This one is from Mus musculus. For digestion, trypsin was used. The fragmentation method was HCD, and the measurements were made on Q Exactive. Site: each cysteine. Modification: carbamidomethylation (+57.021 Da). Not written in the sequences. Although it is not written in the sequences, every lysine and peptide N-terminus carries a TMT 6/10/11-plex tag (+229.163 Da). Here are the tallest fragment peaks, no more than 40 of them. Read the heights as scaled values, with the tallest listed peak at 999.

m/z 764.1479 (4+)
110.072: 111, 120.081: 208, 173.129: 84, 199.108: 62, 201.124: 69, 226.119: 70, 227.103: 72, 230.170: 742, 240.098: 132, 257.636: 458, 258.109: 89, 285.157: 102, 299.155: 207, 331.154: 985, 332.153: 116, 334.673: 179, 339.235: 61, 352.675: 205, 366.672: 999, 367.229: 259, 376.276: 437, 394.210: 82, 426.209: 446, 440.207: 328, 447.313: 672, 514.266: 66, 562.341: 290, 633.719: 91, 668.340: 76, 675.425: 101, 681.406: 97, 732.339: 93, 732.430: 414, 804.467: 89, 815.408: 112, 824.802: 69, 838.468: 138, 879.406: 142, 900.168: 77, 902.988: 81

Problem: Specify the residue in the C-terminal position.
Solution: Residue: lysine (K).

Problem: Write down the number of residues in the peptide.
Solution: Its length is 20 residues.

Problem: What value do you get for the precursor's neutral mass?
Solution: That works out to 3052.562 Da: (m/z − 1.00728) × 4.

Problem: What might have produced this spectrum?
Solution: {"HM[Oxidation]M[Oxidation]AFIEQEANEKAEEIDAK": "99%"}

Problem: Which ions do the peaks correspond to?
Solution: 110.072 immonium H | 120.081 immonium F | 230.170 cleaved tag | 240.098 internal-EQ-H2O | 257.636 b2++ | 258.109 internal-EQ | 331.154 b3++ | 339.235 a1 | 366.672 b4++ | 367.229 b1 | 376.276 y1 | 440.207 b5++ | 447.313 y2 | 514.266 b2 | 562.341 y3 | 668.340 b4-CH4SO | 675.425 y4 | 681.406 y8++ | 732.339 b4 | 804.467 y5 | 815.408 b5-CH4SO | 838.468 y11++ | 879.406 b5 | 902.988 y12++

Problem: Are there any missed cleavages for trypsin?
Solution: No cut occurred after K13, so the count is 1.

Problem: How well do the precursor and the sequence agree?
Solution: Calculated m/z: 764.1436; error: +5.6 ppm.